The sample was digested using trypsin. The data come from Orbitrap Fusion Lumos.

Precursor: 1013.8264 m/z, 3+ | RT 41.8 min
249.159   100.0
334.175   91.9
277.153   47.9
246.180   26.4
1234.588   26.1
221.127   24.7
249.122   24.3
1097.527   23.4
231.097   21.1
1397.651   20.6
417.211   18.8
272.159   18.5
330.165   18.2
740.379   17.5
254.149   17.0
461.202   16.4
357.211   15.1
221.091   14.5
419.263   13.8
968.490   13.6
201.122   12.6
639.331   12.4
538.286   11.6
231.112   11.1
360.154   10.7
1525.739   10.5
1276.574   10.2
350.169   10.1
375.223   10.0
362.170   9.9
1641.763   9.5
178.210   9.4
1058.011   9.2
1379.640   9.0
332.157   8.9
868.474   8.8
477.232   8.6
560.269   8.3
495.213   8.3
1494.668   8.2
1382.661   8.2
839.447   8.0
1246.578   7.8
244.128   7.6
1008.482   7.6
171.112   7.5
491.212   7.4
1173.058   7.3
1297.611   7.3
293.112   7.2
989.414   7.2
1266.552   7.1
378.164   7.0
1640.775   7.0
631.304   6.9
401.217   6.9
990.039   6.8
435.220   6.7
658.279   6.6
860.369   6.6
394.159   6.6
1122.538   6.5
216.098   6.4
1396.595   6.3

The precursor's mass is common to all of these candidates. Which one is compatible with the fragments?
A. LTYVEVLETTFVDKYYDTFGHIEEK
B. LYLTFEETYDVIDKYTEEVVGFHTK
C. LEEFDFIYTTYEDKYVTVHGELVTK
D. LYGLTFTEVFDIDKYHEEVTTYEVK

The answer is LYGLTFTEVFDIDKYHEEVTTYEVK, option D. b and y ions with a match: 1 for A, 1 for B, 0 for C and 18 for D.

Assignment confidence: 98%
Assignments: 246.180 [y2] | 375.223 [y3] | 538.286 [y4] | 639.331 [y5] | 740.379 [y6] | 839.447 [y7] | 968.490 [y8] | 1097.527 [y9] | 1234.588 [y10] | 1397.651 [y11] | 1525.739 [y12] | 1640.775 [y13] | 1008.482 [y16(2+)] | 1058.011 [y17(2+)] | 1122.538 [y18(2+)] | 1173.058 [y19(2+)] | 277.153 [b2] | 334.175 [b3] | 357.211 [y3-18] | 1379.640 [y11-18] | 249.159 [a2] | 171.112 [internal GL] | 201.122 [internal VT] | 221.091 [internal YG] | 221.127 [internal TF-28] | 231.097 [internal TE] | 231.112 [internal TF-18] | 244.128 [internal DK] | 249.122 [internal TF] | 254.149 [internal GLT-18] | 272.159 [internal GLT] | 293.112 [internal YE] | 330.165 [internal TEV] | 332.157 [internal TFT-18] | 350.169 [internal TFT] | 360.154 [internal FTE-18] | 362.170 [internal VFD] | 378.164 [internal FTE] | 394.159 [internal TYE] | 435.220 [internal YGLT] | 477.232 [internal FTEV] | 491.212 [internal EVFD]